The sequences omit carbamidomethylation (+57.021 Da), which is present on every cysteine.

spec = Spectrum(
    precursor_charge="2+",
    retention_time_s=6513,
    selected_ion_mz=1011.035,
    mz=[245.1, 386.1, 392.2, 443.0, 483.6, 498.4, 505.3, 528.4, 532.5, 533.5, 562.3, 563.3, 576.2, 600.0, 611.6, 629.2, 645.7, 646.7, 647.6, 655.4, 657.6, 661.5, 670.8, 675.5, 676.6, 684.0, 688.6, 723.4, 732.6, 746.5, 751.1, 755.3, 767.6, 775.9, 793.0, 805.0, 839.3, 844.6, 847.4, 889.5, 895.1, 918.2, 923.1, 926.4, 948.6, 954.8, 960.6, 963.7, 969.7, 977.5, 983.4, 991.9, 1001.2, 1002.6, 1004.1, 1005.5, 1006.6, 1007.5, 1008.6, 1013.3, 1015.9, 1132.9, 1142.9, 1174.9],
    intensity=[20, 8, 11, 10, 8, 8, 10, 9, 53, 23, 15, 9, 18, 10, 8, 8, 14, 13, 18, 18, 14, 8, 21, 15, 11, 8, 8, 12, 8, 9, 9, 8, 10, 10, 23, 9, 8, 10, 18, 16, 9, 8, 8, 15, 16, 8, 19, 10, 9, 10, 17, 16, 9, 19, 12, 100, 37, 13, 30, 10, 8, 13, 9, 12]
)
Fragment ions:
y4 532.5
y5 645.7
y6 746.5
y7 847.4
y10 1132.9
b5 576.2
b6 675.5
b8 889.5
b11 1174.9
b6-H2O 657.6
y4 M+1 533.5
Peptide matches:
#1 ALDEFVVDGIDTTLPLFR (prob. 0.90)
PTMs: none
Formula: C93H145N21O29
Monoisotopic mass: 2020.0517 Da
Backbone bonds with an ion: 7 of 17
Organism: Methylorubrum extorquens
Neutral mass: 2020.055 Da
Order taken from the database: A1-F5, V7-D8, G9-D11, P15-R18

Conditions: Derived from Methylorubrum extorquens PA1. Protein digestion was performed with trypsin. Tandem mass spectra were obtained on Orbitrap Fusion by means of HCD fragmentation. Fragments were measured at unit resolution, so match them within 0.5 m/z.